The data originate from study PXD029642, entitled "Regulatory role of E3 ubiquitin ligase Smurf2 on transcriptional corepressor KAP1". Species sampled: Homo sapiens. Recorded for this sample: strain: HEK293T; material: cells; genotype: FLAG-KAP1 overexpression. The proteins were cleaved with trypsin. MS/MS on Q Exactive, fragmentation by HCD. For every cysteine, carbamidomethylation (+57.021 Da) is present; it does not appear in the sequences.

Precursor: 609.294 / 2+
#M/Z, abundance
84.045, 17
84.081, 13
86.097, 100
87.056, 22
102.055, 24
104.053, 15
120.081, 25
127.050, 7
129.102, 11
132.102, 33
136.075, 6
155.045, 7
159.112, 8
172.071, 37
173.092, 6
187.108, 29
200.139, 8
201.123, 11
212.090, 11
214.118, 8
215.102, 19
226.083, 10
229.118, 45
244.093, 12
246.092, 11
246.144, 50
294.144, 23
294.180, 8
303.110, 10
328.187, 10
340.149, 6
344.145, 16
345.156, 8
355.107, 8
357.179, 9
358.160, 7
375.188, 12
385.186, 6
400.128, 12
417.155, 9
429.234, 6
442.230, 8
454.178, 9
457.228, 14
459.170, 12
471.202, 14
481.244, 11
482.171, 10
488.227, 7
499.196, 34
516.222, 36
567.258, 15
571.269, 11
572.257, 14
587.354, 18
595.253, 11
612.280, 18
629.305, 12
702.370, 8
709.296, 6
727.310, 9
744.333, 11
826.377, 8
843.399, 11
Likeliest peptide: GNMNVLDVENL
Estimated probability: 99%
Mods: none | Theoretical neutral mass: 1216.5758 Da | Explained intensity: 73% | Cleavages seen: 9 of 10 | Species: Homo sapiens | Measured neutral mass: 1216.573 Da | Order not shown by the fragments: G1-N2
Fragment assignments:
132.102 y1
246.144 y2
375.188 y3
702.370 y6
172.071 b2
303.110 b3
417.155 b4
516.222 b5
629.305 b6
744.333 b7
843.399 b8
229.118 y2-NH3
357.179 y3-H2O
358.160 y3-NH3
457.228 y4-NH3
571.269 y5-H2O
572.257 y5-NH3
155.045 b2-NH3
400.128 b4-NH3
499.196 b5-NH3
612.280 b6-NH3
727.310 b7-NH3
826.377 b8-NH3
488.227 a5
187.108 internal DV-CO
214.118 internal NV
215.102 internal DV
226.083 internal EN-H2O
244.093 internal EN
246.092 internal NM
328.187 internal VLD
344.145 internal DVE
345.156 internal MNV
442.230 internal NVLD
84.045 E-H2O immonium
86.097 L/I immonium
87.056 N immonium
102.055 E immonium
104.053 M immonium